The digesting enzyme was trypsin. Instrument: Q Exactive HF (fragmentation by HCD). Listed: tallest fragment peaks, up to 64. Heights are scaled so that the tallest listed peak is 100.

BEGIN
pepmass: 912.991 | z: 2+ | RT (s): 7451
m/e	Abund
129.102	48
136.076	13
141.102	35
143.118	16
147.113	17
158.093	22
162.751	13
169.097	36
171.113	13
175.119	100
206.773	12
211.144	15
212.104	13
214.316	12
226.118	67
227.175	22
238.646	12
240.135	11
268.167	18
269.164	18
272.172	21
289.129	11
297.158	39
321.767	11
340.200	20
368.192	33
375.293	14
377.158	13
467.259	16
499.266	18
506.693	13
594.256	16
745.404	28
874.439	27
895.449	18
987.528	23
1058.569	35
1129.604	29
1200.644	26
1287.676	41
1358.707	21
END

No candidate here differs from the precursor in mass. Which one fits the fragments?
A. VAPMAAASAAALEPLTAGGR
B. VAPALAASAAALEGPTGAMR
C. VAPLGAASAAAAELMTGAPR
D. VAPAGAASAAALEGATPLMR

D
Matched ions (b and y): 3 for A, 3 for B, 6 for C and 12 for D.

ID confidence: confident, 99%
Ions assigned:
175.12: y1
745.40: y7
874.44: y8
987.53: y9
1058.57: y10
1129.60: y11
1200.64: y12
1287.68: y13
1358.71: y14
171.11: b2
268.17: b3
467.26: b6
158.09: y1-17
289.13: y2-17
499.27: y4-17
143.12: a2
141.10: internal AP-28
169.10: internal AP
211.14: internal PL
226.12: internal PAG
240.14: internal APA
297.16: internal APAG
368.19: internal PAGAA